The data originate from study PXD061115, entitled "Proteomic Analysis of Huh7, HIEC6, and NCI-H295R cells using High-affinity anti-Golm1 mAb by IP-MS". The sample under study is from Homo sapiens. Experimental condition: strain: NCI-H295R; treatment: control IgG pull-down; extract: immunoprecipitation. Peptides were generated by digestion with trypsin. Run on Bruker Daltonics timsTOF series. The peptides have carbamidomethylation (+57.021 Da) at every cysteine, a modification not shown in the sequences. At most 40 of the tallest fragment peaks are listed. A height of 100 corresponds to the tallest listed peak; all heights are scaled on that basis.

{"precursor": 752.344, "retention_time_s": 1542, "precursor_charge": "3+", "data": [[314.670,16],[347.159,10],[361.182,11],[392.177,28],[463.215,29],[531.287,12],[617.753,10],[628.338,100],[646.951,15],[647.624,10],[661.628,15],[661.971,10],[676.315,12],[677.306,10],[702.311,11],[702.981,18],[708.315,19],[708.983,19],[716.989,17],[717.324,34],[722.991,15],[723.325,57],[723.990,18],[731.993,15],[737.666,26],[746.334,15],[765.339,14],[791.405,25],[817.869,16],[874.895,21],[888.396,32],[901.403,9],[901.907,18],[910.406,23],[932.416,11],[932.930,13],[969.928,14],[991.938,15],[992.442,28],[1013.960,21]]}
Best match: no reliable match